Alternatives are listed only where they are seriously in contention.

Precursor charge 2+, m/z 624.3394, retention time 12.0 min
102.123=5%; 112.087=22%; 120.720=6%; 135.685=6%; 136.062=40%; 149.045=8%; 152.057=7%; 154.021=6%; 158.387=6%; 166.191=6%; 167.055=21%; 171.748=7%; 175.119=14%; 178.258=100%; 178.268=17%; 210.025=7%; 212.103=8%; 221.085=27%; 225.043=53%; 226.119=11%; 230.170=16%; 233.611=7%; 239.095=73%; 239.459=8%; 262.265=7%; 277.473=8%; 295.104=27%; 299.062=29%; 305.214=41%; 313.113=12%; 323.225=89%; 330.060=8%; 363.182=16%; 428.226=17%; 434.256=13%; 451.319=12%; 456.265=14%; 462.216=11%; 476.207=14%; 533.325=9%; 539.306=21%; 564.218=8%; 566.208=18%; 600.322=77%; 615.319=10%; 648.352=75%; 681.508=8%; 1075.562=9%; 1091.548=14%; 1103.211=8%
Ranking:
1. [+304.2071]-EVDPDGRR [highly likely]
Modifications: a TMTpro tag on the N-terminus
Chemical formula: C45[13C]7H87N15[15N]2O18
Calculated monoisotopic mass: 1246.6591 Da
Precursor error: +4.2 ppm
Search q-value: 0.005
Organism: Mus musculus
Peak assignments: 175.119: y1; 600.322: y5; 434.256: b1; 533.325: b2; 648.352: b3; 112.087: imm(R-NH3); 305.214: cleaved tag

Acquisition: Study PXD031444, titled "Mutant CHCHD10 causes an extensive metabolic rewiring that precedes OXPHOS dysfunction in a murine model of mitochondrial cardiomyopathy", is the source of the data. Organism of origin: Mus musculus. Recorded for this sample: material: heart. Enzymatic digestion was performed using trypsin. Instrument: Orbitrap Fusion Lumos, HCD.